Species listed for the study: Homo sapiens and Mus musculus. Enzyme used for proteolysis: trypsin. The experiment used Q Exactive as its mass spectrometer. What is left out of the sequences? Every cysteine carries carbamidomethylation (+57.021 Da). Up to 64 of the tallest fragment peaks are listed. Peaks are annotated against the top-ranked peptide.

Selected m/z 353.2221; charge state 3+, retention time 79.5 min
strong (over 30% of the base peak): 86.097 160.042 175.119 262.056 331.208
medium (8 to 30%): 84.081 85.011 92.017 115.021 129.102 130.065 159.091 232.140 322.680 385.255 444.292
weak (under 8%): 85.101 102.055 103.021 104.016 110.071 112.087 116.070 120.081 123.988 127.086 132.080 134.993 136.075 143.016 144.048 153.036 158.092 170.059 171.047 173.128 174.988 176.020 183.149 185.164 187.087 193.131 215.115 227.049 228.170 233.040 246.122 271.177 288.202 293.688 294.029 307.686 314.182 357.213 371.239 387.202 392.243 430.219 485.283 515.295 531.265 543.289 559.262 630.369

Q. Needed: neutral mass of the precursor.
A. The expression (m/z − 1.00728) × 3 evaluates to 1056.644 Da.

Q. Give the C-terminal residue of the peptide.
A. R = arginine.

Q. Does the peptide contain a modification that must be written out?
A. Negative.

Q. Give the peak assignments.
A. {"y1+": 175.119, "y2+": 232.140, "y3+": 331.208, "y4+": 444.292, "y5+": 630.369, "b2+": 228.170, "b5++": 307.686, "y1-NH3+": 158.092, "y2-NH3+": 215.115, "y3-NH3+": 314.182, "internal TVW": 387.202, "internal KTVW": 515.295, "immonium K-NH3": 84.081, "immonium L/I": 86.097, "immonium R-NH3": 112.087, "immonium W": 159.091}

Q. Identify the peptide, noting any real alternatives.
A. VKTVWLVGR
P(correct): 0.90
Other contenders: VKTVWIVGR [0.10]
I/L variants: identical fragment masses.

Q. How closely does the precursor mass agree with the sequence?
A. The calculated m/z comes out at 353.2221, for an error of +0.1 ppm.

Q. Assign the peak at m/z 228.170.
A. That peak, m/z 228.170, is b2+: the first 2 residues (VK), charge 1+.

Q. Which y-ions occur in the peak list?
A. y1, y2, y3, y4 and y5.